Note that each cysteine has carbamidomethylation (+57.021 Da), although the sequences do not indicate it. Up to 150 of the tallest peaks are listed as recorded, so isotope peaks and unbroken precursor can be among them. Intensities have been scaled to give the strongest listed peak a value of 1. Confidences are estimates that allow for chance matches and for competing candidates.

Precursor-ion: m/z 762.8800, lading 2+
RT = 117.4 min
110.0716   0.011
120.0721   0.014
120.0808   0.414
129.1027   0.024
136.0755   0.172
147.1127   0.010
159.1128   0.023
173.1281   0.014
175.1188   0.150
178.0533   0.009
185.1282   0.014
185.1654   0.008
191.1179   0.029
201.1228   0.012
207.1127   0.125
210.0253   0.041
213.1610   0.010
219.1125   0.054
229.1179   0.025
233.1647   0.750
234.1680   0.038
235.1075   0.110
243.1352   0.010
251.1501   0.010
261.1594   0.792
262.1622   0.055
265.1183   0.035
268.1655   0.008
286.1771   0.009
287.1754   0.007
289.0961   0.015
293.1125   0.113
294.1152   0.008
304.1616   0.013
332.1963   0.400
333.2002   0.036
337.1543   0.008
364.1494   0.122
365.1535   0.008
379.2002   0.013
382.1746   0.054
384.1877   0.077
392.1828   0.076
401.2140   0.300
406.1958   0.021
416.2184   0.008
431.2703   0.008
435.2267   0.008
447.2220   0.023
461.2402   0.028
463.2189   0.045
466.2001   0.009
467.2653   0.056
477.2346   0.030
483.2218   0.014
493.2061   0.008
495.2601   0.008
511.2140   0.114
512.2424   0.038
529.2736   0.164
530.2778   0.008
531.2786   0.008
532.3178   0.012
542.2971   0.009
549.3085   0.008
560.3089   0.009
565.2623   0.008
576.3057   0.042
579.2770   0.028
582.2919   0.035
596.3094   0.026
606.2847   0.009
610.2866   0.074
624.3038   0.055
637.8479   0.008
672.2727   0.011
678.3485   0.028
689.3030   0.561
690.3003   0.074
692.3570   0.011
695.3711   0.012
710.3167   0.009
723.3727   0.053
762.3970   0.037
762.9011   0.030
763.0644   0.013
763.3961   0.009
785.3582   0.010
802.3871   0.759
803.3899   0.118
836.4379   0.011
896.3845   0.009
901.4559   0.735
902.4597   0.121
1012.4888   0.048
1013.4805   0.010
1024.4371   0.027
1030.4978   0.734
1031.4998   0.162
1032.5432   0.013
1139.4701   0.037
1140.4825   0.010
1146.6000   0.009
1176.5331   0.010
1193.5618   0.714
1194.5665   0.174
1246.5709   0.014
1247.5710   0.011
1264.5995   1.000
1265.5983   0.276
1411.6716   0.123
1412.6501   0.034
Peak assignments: y1 175.1188 | y2 304.1616 | y3 401.2140 | y4 529.2736 | y5 689.3030 | y6 802.3871 | y7 901.4559 | y8 1030.4978 | y9 1193.5618 | y10 1264.5995 | y11 1411.6716 | b2 261.1594 | b3 332.1963 | b4 495.2601 | b5 624.3038 | b6 723.3727 | y3-NH3 384.1877 | y4-NH3 512.2424 | y5-NH3 672.2727 | y6-NH3 785.3582 | y8-H2O 1012.4888 | y9-NH3 1176.5331 | a2 233.1647 | a4 467.2653 | a5 596.3094 | a6 695.3711 | internal VL-CO 185.1654 | internal FA-CO 191.1179 | internal EV-CO 201.1228 | internal AY-CO 207.1127 | internal VL 213.1610 | internal FA 219.1125 | internal EV 229.1179 | internal AY 235.1075 | internal YE-CO 265.1183 | internal CQ 289.0961 | internal YE 293.1125 | internal AYE 364.1494 | internal FAY 382.1746 | internal YEV 392.1828 | internal AYEV 463.2189 | immonium F 120.0808 | immonium Y 136.0755 | a2 M+1 234.1680 | b2 M+1 262.1622 | internal YE M+1 294.1152 | b3 M+1 333.2002 | internal AYE M+1 365.1535 | y4 M+1 530.2778 | y5 M+1 690.3003 | y6 M+1 803.3899 | y7 M+1 902.4597 | y8 M+1 1031.4998 | y9 M+1 1194.5665 | y10 M+1 1265.5983
Peptide: IFAYEVLCQPER - secure, 99%
Elemental formula: C69H105N17O20S
Cleavages seen: 11 of 11
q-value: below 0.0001
From protein: LP03183p (CG32633-RA, D9PTS0)
Location: 140-151
Protein's organism: Drosophila melanogaster

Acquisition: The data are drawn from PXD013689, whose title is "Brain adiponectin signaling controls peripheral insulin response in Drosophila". This one is from Drosophila melanogaster. Experimental condition: material: whole larvae lysate; extract: anti-Myc immunoprecipitation. Digestion protease: trypsin. Recorded on Q Exactive.